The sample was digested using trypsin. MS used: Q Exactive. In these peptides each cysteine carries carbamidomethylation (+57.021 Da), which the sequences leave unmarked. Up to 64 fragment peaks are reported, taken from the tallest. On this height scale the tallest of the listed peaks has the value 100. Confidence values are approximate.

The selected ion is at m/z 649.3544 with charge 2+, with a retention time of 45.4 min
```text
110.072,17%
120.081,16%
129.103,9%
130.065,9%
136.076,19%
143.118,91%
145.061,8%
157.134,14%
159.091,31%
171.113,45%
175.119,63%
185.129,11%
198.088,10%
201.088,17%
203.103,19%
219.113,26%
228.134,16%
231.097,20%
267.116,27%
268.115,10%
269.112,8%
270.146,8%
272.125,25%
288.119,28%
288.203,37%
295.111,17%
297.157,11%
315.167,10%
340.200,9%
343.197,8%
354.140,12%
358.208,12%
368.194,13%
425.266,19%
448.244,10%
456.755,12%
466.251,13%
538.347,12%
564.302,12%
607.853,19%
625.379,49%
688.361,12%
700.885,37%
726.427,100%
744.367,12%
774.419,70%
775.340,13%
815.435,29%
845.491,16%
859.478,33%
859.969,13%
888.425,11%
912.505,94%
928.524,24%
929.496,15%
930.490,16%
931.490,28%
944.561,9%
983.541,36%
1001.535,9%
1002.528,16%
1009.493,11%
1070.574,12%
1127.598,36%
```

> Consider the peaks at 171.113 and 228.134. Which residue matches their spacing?
The gap amounts to 57.021; the matching residue is glycine (G) at residue mass 57.021.

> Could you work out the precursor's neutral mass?
It comes to 1296.694 Da, via (m/z − 1.00728) × 2.

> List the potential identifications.
GLGSAWTSLHLR
ID confidence: 99%
Not ruled out: none in contention

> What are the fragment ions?
- y(1), 175.119
- y(2), 288.203
- y(3), 425.266
- y(4), 538.347
- y(5), 625.379
- y(6), 726.427
- y(7), 912.505
- y(7)++, 456.755
- y(8), 983.541
- y(9), 1070.574
- y(10), 1127.598
- y(10)++, 564.302
- b(2), 171.113
- b(3), 228.134
- b(4), 315.167
- y(7)-NH3++, 448.244
- b(4)-H2O, 297.157
- b(5)-H2O, 368.194
- a(2), 143.118
- internal-GS, 145.061
- imm(H), 110.072
- imm(W), 159.091